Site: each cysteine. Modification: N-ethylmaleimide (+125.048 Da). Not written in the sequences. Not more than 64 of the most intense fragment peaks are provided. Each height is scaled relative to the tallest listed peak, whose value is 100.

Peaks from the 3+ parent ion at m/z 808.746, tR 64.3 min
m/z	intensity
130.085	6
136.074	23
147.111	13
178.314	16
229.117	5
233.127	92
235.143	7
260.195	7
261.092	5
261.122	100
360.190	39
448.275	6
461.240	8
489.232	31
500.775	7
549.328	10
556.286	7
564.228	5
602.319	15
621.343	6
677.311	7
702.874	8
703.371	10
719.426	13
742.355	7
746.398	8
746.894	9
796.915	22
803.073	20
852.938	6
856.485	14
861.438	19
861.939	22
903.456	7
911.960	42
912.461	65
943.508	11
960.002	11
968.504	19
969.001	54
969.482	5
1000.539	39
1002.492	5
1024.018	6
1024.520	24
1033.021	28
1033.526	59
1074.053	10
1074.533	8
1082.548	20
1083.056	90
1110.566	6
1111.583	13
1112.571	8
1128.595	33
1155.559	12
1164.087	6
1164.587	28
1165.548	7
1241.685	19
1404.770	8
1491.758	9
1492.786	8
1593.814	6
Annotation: {"147.111": "y1", "260.195": "y2", "448.275": "y4", "549.328": "y5", "719.426": "y7", "856.485": "y8", "943.508": "y9", "1000.539": "y10", "500.775": "y10++", "1128.595": "y11", "1241.685": "y12", "621.343": "y12++", "702.874": "y13++", "1491.758": "y14", "746.398": "y14++", "796.915": "y15++", "861.438": "y16++", "911.960": "y17++", "968.504": "y18++", "1033.021": "y19++", "1082.548": "y20++", "1164.087": "y21++", "261.122": "b2", "360.190": "b3", "489.232": "b4", "602.319": "b5", "703.371": "b6", "130.085": "y1-NH3", "1111.583": "y11-NH3", "556.286": "y11-NH3++", "903.456": "y17-NH3++", "960.002": "y18-NH3++", "1024.018": "y19-H2O++", "1024.520": "y19-NH3++", "1074.053": "y20-NH3++", "1155.559": "y21-NH3++", "1165.548": "b10-H2O", "233.127": "a2", "461.240": "a4", "803.073": "precursor-NH3+++", "229.117": "internal VE", "136.074": "imm. Y", "746.894": "y14++ isotope", "861.939": "y16++ isotope", "912.461": "y17++ isotope", "1033.526": "y19++ isotope"}
Candidate peptides: {"PYVELTETSYIQGSHGLTSTIK": "very strong"}
Molecular formula: C108H170N26O37 | Calculated mass: 2423.2220 Da | Backbone bonds with an ion: 19 of 21 | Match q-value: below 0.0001 | Neutral mass: 2423.216 Da

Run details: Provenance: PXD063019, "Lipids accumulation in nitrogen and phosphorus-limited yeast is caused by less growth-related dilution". The study covers Yarrowia lipolytica and Rhodotorula toruloides. enzyme=trypsin. Fragmentation | HCD.